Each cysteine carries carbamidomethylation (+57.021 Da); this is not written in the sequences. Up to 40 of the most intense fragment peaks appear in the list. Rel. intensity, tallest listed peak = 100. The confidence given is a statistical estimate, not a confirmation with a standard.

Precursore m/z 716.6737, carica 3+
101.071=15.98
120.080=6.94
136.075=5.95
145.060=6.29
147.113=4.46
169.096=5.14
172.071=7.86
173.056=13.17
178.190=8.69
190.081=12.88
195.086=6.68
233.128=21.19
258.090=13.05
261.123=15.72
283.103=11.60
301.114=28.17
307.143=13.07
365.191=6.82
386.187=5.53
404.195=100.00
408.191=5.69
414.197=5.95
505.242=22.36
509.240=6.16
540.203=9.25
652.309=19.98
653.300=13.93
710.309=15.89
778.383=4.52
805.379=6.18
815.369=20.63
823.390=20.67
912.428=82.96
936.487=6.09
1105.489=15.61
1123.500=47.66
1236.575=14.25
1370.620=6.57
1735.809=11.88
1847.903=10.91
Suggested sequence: DGQLGLGHTEDIPYFTPCK
Conf.: 0.99
Theoretical neutral mass: 2146.9994 Da | Precursor mass error: -0.0 ppm | Share of listed intensity explained: 82% | Order taken from the database: D1-G2, G5-H8, T9-D11
Annotation: 101.071 immonium Q | 120.080 immonium F | 136.075 immonium Y | 145.060 a2 | 147.113 y1 | 173.056 b2 | 195.086 int GH | 233.128 int PY-CO | 258.090 int PC | 261.123 int PY | 283.103 b3-H2O | 301.114 b3 | 307.143 y2 | 365.191 int GLGH | 386.187 y3-H2O | 404.195 y3 | 408.191 y6++ | 414.197 b4 | 505.242 y4 | 509.240 int PYFT | 652.309 y5 | 778.383 b8 | 815.369 y6 | 912.428 y7 | 1105.489 b11-H2O | 1123.500 b11 | 1236.575 b12 | 1370.620 y11 | 1847.903 y16

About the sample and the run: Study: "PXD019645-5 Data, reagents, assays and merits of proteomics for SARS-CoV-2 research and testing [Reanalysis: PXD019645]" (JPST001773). The sample was digested using trypsin. Run on Orbitrap Fusion Lumos.